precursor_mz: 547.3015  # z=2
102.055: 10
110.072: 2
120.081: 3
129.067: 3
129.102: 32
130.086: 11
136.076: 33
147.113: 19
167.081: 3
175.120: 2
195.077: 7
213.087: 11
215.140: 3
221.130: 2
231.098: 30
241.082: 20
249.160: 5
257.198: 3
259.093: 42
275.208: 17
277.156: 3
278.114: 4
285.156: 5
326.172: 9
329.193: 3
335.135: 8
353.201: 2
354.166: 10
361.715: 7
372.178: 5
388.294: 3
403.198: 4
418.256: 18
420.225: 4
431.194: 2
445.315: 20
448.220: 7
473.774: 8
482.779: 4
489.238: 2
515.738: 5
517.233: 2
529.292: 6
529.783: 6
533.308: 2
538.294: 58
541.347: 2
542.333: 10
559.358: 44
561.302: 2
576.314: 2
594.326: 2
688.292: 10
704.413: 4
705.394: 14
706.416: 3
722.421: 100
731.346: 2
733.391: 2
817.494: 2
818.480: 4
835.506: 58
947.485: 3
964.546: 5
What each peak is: a1 = 102.055, y1-H2O = 129.102, y1-NH3 = 130.086, imm(Y) = 136.076, y1 = 147.113, a2 = 231.098, b2-H2O = 241.082, int(IY-CO) = 249.160, y2-H2O = 257.198, b2 = 259.093, y2 = 275.208, int(IY) = 277.156, int(YN) = 278.114, int(NGL) = 285.156, int(YNG) = 335.135, y6-NH3^2 = 353.201, b3-H2O = 354.166, y6^2 = 361.715, b3 = 372.178, y3 = 388.294, y7^2 = 418.256, y4 = 445.315, int(IYNG) = 448.220, y8-H2O^2 = 473.774, y8^2 = 482.779, b4-H2O = 517.233, parent-H2O^2 = 538.294, y5-NH3 = 542.333, y5 = 559.358, b6-H2O = 688.292, y6-NH3 = 705.394, y6 = 722.421, y7-NH3 = 818.480, y7 = 835.506, b8 = 947.485, y8 = 964.546
Best hit: EEIYNGLKK
Chance of being right: 99%
Modified residues: none | Chemical formula: C49H80N12O16 | Source protein: Histidinol-phosphate aminotransferase (hisC, P61003) | Precursor neutral mass: 1092.588 Da | Order taken from the database: none

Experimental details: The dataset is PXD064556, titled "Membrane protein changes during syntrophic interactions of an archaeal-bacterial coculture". Organisms in this study: Nitratidesulfovibrio vulgaris str. Hildenborough and Methanococcus maripaludis S2. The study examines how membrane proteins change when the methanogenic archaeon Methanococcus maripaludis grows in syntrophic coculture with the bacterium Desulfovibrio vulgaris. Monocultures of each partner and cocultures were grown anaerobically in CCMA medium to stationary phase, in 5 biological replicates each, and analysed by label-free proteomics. Conditions of this sample: treatment: monoculture; material: whole cells; medium: CCMA medium, anaerobic, 37 °C; time: stationary phase. Protease: trypsin. Acquisition: HCD on Orbitrap Exploris 480.